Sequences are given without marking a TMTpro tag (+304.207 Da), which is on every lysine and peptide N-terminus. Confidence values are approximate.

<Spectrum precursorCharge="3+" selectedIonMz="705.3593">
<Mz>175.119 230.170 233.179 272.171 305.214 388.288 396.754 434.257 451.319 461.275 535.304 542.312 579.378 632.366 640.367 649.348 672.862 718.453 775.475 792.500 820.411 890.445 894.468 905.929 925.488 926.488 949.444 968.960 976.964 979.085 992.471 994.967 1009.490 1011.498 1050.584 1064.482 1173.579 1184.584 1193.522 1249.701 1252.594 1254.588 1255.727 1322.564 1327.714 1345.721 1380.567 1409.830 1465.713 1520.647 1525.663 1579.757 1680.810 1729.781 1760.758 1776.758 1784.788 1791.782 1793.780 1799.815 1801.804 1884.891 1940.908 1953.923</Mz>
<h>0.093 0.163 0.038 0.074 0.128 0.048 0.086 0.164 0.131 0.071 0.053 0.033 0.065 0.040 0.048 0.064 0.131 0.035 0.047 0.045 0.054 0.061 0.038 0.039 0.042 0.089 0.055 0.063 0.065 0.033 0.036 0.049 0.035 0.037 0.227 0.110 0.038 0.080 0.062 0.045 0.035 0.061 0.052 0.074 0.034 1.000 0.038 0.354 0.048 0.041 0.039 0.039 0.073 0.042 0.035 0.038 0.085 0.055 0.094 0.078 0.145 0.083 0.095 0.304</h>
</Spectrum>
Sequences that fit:
  ETNGNEDEEGRQK (99%)
Cleavages seen: 9 of 12
Order not shown by the fragments: G4-N5, E6-D7, G10-R11
Annotated peaks: 1050.584 -> y6 | 434.257 -> b1 | 451.319 -> y1 | 305.214 -> intact tag | 1064.482 -> b7 | 396.754 -> y4^2 | 1322.564 -> b9 | 1680.810 -> y12 | 461.275 -> y5^2 | 579.378 -> y2 | 649.348 -> b3 | 1193.522 -> b8 | 820.411 -> b5 | 535.304 -> b2 | 1465.713 -> y10 | 775.475 -> y4-NH3 | 792.500 -> y4 | 1579.757 -> y11 | 718.453 -> y3-NH3

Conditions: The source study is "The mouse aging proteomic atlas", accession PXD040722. The sample was prepared from Mus musculus. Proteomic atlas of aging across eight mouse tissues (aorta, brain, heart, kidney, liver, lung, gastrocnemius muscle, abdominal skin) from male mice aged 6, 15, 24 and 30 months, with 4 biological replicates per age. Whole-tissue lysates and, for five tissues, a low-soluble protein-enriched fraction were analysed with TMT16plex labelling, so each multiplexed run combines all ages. Conditions of this sample: strain: C57BL/6J; genotype: wild type; mixed in run: ages 6, 15, 24 and 30 months. Proteins were digested with trypsin. Analysis was carried out on Orbitrap Fusion Lumos.